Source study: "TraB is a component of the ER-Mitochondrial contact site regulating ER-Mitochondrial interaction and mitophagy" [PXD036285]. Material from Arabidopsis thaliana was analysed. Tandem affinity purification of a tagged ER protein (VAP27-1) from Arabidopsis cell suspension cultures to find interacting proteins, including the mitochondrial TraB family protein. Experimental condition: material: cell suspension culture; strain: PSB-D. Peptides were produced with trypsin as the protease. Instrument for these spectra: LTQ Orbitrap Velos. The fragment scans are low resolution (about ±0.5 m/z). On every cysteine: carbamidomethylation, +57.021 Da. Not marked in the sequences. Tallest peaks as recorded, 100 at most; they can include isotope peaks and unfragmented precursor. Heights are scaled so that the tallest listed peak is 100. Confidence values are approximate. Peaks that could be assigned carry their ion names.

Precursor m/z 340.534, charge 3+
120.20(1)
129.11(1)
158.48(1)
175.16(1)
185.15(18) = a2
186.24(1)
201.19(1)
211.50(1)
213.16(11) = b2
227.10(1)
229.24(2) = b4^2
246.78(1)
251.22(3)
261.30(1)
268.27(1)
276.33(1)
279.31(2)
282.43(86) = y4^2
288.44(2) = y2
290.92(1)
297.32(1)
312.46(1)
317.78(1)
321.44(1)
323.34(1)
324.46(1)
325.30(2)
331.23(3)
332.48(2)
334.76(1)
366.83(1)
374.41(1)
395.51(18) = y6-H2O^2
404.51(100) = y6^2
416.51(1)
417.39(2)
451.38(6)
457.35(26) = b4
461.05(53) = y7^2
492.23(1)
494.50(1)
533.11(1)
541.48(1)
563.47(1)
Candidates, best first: {"VIEDFKLR": 0.98}
Mods: none
Formula: C47H78N12O13
Precursor neutral mass: 1018.580 Da
Order taken from the database: E3-D4, F5-K6, L7-R8